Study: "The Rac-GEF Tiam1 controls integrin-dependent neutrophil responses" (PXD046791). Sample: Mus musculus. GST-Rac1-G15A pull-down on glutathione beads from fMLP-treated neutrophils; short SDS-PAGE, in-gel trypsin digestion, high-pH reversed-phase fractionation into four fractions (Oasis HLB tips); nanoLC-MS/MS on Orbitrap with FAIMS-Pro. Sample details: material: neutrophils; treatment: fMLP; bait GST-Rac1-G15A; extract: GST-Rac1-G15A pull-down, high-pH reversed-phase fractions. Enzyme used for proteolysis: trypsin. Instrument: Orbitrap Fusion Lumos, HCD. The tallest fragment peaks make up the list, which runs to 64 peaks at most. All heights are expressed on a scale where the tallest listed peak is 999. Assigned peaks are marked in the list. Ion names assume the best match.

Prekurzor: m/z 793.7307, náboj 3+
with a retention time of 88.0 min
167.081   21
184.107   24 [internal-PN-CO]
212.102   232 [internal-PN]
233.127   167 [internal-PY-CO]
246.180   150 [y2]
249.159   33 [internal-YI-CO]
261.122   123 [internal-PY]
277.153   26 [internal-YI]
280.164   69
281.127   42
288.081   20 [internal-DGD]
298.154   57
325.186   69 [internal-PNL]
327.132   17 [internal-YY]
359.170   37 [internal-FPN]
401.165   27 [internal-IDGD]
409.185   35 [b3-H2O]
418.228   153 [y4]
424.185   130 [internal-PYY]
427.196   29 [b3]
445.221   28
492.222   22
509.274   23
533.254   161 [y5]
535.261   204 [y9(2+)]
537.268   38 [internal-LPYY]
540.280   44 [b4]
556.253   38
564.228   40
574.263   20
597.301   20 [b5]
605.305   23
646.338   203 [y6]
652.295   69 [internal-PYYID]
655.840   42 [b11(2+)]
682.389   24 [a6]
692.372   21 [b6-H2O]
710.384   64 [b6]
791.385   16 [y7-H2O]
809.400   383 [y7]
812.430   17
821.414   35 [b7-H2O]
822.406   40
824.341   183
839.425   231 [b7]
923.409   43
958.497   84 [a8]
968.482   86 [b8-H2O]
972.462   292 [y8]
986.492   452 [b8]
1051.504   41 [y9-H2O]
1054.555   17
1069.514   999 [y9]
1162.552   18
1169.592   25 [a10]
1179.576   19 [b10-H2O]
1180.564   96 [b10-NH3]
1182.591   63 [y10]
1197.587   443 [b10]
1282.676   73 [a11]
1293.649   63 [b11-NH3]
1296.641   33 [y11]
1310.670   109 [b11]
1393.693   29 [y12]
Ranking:
- KFELGLEFPNLPYYIDGDVK, carrying a sodium ion in place of a proton (+21.982 Da) at an undetermined site [0.90]
Observed mass: 2378.170 Da